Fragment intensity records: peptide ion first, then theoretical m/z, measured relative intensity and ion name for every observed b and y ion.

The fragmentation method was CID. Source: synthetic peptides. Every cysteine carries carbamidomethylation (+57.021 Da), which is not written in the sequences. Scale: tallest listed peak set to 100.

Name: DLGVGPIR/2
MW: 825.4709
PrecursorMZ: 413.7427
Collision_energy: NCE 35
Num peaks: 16
175.12 6 y1
229.12 24 b2
271.18 2 y5^2
286.14 16 b3
288.20 2 y2
299.69 3 y6^2
356.23 13 y7^2
385.21 63 b4
385.26 63 y3
442.23 100 b5
442.28 100 y4
539.28 1 b6
541.35 11 y5
598.37 59 y6
652.37 1 b7
711.45 1 y7

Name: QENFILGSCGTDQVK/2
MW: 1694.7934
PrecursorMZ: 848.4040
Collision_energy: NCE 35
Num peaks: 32
246.18 1 y2
258.11 1 b2
372.15 2 b3
374.24 4 y3
404.19 1 y7^2
476.21 1 y9^2
489.27 4 y4
519.22 5 b4
532.76 1 y10^2
589.30 1 y11^2
590.31 16 y5
632.30 10 b5
647.34 11 y6
719.85 2 y13^2
745.39 14 b6
784.37 59 y14^2
802.41 4 b7
807.37 17 y7
889.44 3 b8
894.40 17 y8
951.42 100 y9
1049.47 3 b9
1064.50 69 y10
1106.49 5 b10
1177.59 18 y11
1207.54 2 b11
1322.57 2 b12
1324.66 5 y12
1438.70 6 y13
1450.63 2 b13
1549.70 5 b14
1567.74 1 y14

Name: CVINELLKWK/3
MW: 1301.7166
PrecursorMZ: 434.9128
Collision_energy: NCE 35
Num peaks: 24
147.11 1 y1
167.10 1 y2^2
260.11 12 b2
287.69 3 y4^2
333.19 4 y2
344.23 9 y5^2
373.19 2 b3
408.75 2 y6^2
461.29 5 y3
465.77 25 y7^2
485.77 1 b8^2
487.23 1 b4
522.32 100 y8^2
571.85 13 y9^2
574.37 14 y4
578.81 3 b9^2
616.28 8 b5
687.46 3 y5
729.36 1 b6
816.50 2 y6
842.44 1 b7
930.54 1 y7
970.54 1 b8
1043.62 1 y8